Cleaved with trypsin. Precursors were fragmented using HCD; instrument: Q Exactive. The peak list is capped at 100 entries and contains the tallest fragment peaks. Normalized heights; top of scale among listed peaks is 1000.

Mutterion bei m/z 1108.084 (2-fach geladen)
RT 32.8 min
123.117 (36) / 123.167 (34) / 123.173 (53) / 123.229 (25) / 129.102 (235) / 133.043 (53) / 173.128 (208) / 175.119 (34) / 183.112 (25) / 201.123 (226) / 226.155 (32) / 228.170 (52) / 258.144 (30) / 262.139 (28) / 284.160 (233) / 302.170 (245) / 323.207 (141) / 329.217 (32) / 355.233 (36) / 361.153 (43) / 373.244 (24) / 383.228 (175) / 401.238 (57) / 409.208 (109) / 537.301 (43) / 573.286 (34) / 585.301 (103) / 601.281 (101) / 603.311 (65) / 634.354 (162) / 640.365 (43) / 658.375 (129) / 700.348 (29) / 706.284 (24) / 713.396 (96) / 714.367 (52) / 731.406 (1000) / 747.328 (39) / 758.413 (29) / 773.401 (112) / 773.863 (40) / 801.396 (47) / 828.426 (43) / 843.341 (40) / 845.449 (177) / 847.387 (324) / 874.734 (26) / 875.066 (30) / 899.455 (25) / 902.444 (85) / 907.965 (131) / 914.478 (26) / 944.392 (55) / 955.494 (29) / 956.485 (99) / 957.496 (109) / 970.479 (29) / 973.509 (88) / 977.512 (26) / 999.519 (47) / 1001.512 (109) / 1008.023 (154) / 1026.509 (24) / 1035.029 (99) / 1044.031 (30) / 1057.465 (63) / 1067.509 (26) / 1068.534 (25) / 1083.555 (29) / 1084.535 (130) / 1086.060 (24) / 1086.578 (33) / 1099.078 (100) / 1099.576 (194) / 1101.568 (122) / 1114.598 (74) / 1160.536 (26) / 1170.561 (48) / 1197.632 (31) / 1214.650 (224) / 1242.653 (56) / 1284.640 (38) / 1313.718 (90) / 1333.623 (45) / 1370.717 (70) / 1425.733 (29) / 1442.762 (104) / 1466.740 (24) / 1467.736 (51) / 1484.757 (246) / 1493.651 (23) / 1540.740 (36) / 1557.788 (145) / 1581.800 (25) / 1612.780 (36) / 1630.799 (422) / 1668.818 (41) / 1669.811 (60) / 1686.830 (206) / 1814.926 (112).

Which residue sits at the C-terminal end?
Lysine, i.e. K.

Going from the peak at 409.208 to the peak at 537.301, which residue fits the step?
That is a gap of 128.093, so it matches lysine (K) (residue mass 128.095).

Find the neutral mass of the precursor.
2214.153 Da, obtained as 2 × (m/z − 1.00728).

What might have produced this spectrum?
  TVTVKEDQ(deam)VLQQNPPKFDK - 0.99

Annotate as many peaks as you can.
[(262.139, "y2 +DK"), (409.208, "y3 +F"), (537.301, "y4 +K"), (634.354, "y5 +P"), (731.406, "y6 +P"), (845.449, "y7 +N"), (973.509, "y8 +Q"), (1101.568, "y9 +Q"), (1214.650, "y10 +L"), (1313.718, "y11 +V"), (1442.762, "y12 +Q(deam)"), (1557.788, "y13 +D"), (1686.830, "y14 +E"), (1814.926, "y15 +K"), (907.965, "y15(2+)"), (957.496, "y16(2+) +V"), (1008.023, "y17(2+) +T"), (201.123, "b2 +TV"), (302.170, "b3 +T"), (401.238, "b4 +V"), (658.375, "b6 +KE"), (773.401, "b7 +D"), (902.444, "b8 +Q(deam)"), (1001.512, "b9 +V"), (1114.598, "b10 +L"), (1242.653, "b11 +Q"), (1370.717, "b12 +Q"), (1484.757, "b13 +N"), (1581.800, "b14 +P"), (977.512, "b17(2+) +PKF"), (1035.029, "b18(2+) +D"), (129.102, "y1-18"), (713.396, "y6-18"), (828.426, "y7-17"), (955.494, "y8-18"), (956.485, "y8-17"), (1083.555, "y9-18"), (1084.535, "y9-17"), (1197.632, "y10-17"), (1425.733, "y12-17"), (1668.818, "y14-18"), (1669.811, "y14-17"), (899.455, "y15-17(2+)"), (999.519, "y17-17(2+)"), (183.112, "b2-18"), (284.160, "b3-18"), (383.228, "b4-18"), (640.365, "b6-18"), (1466.740, "b13-18"), (1467.736, "b13-17"), (1026.509, "b18-17(2+)"), (173.128, "a2"), (373.244, "a4"), (1099.078, "p-18(2+)"), (1099.576, "p-17(2+)"), (226.155, "internal-PK"), (228.170, "internal-VK"), (258.144, "internal-KE"), (323.207, "internal-PPK"), (329.217, "internal-TVK"), (585.301, "internal-PPKFD")]

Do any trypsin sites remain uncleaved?
Uncut after K5 and K16; total 2.

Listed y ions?
y2, y3, y4, y5, y6, y7, y8, y9, y10, y11, y12, y13, y14, y15, y16 and y17.